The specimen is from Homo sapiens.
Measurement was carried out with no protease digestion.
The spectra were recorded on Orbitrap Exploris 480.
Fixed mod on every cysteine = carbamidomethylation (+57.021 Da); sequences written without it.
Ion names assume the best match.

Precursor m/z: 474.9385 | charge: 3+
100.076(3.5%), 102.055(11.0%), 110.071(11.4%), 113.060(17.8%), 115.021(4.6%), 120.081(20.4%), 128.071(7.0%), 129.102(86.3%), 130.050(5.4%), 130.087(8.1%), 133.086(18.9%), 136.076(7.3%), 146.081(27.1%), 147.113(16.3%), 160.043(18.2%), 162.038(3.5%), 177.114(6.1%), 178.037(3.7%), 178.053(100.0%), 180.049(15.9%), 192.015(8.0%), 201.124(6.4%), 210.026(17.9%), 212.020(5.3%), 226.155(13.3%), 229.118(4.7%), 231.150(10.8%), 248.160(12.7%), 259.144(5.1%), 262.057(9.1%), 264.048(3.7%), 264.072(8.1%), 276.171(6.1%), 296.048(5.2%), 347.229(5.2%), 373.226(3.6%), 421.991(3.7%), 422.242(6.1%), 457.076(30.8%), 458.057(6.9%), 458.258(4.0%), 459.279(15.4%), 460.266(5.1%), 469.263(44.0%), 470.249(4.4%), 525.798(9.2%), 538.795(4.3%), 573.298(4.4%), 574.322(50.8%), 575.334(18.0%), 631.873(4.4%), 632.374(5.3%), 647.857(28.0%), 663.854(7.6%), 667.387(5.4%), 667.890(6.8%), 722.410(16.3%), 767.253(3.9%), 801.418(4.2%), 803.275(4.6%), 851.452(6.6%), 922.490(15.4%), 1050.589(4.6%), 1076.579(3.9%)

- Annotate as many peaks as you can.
  147.11 -> y1; 248.16 -> y2; 347.23 -> y3; 722.41 -> y6; 851.45 -> y7; 922.49 -> y8; 1050.59 -> y9; 525.80 -> y9^2; 574.32 -> y10^2; 647.86 -> y11^2; 276.17 -> b2; 373.23 -> b3; 1076.58 -> b9; 538.80 -> b9^2; 129.10 -> y1-H2O; 130.09 -> y1-NH3; 458.26 -> y4-H2O; 259.14 -> b2-NH3; 469.26 -> precursor-NH3^3; 102.06 -> immonium E; 120.08 -> immonium F

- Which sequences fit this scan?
  KFPKAEFVEVTK
Assignment confidence: 99%